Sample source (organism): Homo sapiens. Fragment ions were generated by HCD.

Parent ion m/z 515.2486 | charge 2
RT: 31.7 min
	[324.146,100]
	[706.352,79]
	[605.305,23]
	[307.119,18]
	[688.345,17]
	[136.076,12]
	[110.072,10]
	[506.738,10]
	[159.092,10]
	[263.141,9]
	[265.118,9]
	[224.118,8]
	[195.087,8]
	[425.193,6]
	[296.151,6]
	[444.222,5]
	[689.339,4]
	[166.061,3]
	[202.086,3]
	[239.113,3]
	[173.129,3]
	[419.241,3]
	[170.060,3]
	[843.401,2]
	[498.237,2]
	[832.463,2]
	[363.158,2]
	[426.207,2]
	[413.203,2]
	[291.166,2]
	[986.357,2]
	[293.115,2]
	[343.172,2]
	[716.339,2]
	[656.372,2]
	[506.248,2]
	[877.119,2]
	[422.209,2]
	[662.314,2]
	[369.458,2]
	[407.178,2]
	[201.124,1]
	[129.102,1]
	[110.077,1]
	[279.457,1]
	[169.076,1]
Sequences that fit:
  WHTGERPF - 0.98
Modifications: none; Molecular formula: C48H64N14O12; Error: -0.2 ppm; Matched intensity: 73%; Cleavages seen: 5 of 7; Order taken from the database: G4-E5, P7-F8
Interpreted peaks:
	[324.146,100] b2
	[706.352,79] y6
	[605.305,23] y5
	[307.119,18] ?
	[688.345,17] y6-H2O
	[136.076,12] ?
	[110.072,10] imm H
	[506.738,10] p-NH3²⁺
	[159.092,10] imm W
	[263.141,9] y2
	[265.118,9] ?
	[224.118,8] ?
	[195.087,8] ?
	[425.193,6] b3
	[296.151,6] a2
	[444.222,5] internal-TGER
	[689.339,4] ?
	[166.061,3] ?
	[202.086,3] ?
	[239.113,3] internal-HT
	[173.129,3] ?
	[419.241,3] y3
	[170.060,3] ?
	[843.401,2] ?
	[498.237,2] ?
	[832.463,2] ?
	[363.158,2] ?
	[426.207,2] ?
	[413.203,2] y7-H2O²⁺
	[291.166,2] ?
	[986.357,2] ?
	[293.115,2] ?
	[343.172,2] internal-GER
	[716.339,2] ?
	[656.372,2] ?
	[506.248,2] p-H2O²⁺
	[877.119,2] ?
	[422.209,2] y7²⁺
	[662.314,2] ?
	[369.458,2] ?
	[407.178,2] ?
	[201.124,1] ?
	[129.102,1] ?
	[110.077,1] ?
	[279.457,1] ?
	[169.076,1] ?